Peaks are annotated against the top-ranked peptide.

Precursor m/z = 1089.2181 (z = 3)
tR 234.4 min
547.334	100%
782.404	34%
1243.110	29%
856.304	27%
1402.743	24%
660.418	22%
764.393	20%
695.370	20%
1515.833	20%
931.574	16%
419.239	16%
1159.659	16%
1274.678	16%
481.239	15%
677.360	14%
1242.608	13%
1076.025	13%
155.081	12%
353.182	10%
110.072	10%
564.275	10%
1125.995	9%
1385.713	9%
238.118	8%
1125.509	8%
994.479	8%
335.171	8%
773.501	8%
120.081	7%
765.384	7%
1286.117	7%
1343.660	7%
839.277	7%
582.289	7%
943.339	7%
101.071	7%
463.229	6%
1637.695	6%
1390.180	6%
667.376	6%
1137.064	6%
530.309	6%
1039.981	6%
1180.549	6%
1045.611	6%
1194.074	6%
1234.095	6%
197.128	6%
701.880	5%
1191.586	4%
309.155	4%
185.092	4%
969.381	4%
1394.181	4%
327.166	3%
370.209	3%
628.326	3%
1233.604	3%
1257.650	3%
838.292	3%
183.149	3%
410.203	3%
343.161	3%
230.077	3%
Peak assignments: 547.33 y4, 660.42 y5, 773.50 y6, 931.57 y8, 1045.61 y9, 1159.66 y10, 1274.68 y11, 1402.74 y12, 701.88 y12 2+, 1515.83 y13, 1194.07 y21 2+, 1242.61 y22 2+, 1286.12 y23 2+, 155.08 b2, 353.18 b4, 481.24 b5, 582.29 b6, 695.37 b7, 782.40 b8, 994.48 b10, 1180.55 b12, 1637.70 b16, 530.31 y4-NH3, 1257.65 y11-NH3, 1385.71 y12-NH3, 1233.60 y22-H2O 2+, 1234.10 y22-NH3 2+, 335.17 b4-H2O, 463.23 b5-H2O, 564.28 b6-H2O, 677.36 b7-H2O, 764.39 b8-H2O, 765.38 b8-NH3, 667.38 a7, 185.09 int. SP, 230.08 int. ND, 309.16 int. PTQ-H2O, 327.17 int. PTQ, 343.16 int. NDI, 628.33 int. PTQTLS, 101.07 immonium Q, 120.08 immonium F, 1243.11 y22 2+ M+1
Rank 1: PGPTQTLSPN[Deamidated]GENNNDIIQDNNGTIIPFRK (likely, 80%); alternatively something unlisted (unlikely, 20%)
Neutral mass: 3264.632 Da

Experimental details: The biological material was derived from Homo sapiens. Recorded for this sample: strain: HCT116; material: cells; medium: SILAC RPMI 1640 with dialysed fetal bovine serum; extract: TiO2 phosphopeptide enrichment; method: triple SILAC, Q Exactive DDA Top10 phosphoproteome. The proteins were cleaved with trypsin. Fragmented using HCD.